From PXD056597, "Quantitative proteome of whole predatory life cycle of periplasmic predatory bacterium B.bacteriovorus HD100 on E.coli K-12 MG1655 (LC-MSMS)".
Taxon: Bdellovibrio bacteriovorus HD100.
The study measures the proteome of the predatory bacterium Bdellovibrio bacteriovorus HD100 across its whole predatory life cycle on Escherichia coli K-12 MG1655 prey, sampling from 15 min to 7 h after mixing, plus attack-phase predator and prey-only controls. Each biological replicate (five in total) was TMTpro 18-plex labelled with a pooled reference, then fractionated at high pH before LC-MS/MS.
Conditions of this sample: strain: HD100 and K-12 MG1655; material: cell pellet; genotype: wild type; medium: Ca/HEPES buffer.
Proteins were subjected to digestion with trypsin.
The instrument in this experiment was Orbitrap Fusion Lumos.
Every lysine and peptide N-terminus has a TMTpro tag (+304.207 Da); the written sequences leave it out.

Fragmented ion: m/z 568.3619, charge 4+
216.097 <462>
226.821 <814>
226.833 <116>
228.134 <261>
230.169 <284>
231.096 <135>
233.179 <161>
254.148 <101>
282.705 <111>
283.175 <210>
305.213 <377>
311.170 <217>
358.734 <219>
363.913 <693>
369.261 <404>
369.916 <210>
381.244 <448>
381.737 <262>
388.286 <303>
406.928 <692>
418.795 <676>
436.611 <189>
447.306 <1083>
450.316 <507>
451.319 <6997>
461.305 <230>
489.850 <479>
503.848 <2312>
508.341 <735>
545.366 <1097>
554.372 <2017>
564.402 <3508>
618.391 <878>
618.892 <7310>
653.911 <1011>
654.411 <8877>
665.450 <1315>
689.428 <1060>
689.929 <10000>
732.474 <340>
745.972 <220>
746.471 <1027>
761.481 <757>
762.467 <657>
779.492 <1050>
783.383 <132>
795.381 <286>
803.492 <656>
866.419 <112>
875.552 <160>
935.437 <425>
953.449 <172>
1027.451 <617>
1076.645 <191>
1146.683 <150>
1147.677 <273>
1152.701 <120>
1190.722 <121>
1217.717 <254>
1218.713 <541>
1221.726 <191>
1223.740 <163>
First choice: KVGLTEAAINTLK (confidence 99%)
Modifications: only the fixed ones
Theoretical neutral mass: 2269.4191 Da
Protein match: Similar to cell wall-associated protein wapA (Bd0109, Q6MRH5)
Protein positions: 118-130
Observed mass: 2269.418 Da
Stretches of unproven order: none
Identified fragments:
- 451.32: y1+
- 564.40: y2+
- 282.71: y2++
- 665.45: y3+
- 779.49: y4+
- 369.26: b1++
- 418.80: b2++
- 447.31: b3++
- 503.85: b4++
- 554.37: b5++
- 618.89: b6++
- 654.41: b7++
- 689.93: b8++
- 746.47: b9++
- 803.49: b10++
- 761.48: y4-H2O+
- 762.47: y4-NH3+
- 381.24: y4-H2O++
- 381.74: y4-NH3++
- 875.55: y5-NH3+
- 545.37: b5-H2O++
- 216.10: int. NT
- 228.13: int. IN
- 231.10: int. TE
- 305.21: tag ion